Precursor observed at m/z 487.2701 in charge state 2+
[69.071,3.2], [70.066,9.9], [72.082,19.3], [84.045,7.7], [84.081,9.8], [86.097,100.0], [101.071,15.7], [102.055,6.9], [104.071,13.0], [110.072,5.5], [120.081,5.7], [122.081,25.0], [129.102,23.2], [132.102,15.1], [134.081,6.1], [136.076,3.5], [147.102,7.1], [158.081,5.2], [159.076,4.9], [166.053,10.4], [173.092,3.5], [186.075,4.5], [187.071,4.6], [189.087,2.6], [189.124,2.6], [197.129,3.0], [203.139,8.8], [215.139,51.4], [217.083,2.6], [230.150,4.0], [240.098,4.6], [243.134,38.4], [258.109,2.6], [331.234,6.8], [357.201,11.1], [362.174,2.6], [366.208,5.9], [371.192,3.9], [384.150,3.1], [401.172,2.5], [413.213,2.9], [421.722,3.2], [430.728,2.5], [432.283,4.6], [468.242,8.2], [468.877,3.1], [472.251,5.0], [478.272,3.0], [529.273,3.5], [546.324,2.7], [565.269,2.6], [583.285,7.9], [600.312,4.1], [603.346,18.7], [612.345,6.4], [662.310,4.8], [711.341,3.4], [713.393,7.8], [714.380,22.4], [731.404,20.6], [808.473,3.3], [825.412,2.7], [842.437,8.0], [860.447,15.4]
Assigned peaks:
* 132.102 = y1
* 203.139 = y2
* 331.234 = y3
* 432.283 = y4
* 546.324 = y5
* 603.346 = y6
* 731.404 = y7
* 366.208 = y7^2
* 860.447 = y8
* 430.728 = y8^2
* 243.134 = b2
* 371.192 = b3
* 842.437 = b8
* 421.722 = b8^2
* 713.393 = y7-H2O
* 714.380 = y7-NH3
* 357.201 = y7-H2O^2
* 825.412 = b8-NH3
* 413.213 = b8-NH3^2
* 215.139 = a2
* 230.150 = int(TK)
* 240.098 = int(EQ-H2O)
* 258.109 = int(EQ)
* 84.045 = E-H2O immonium
* 84.081 = K-NH3 immonium
* 86.097 = L/I immonium
* 101.071 = Q immonium
* 102.055 = E immonium
Assignment: IEQGNTKAL
Match confidence: 99%
Other candidates: -
Modifications: none
Precursor mass error: +1.7 ppm
Matched intensity: 64%
Bonds covered: 8 of 8
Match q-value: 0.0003
Protein: Exosome complex component RRP41 (EXOSC4, Q9NPD3)
Residues whose order the peaks leave open: none

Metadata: Species: Homo sapiens. Conditions of this sample: strain: HMy2.C1R transfected with HLA-B*40:02; material: B lymphoblastoid cells; extract: HLA class I-bound peptides (W6/32 immunoaffinity, acid elution). These are peptides measured without any protease digest. Run on Q Exactive, fragmented with HCD.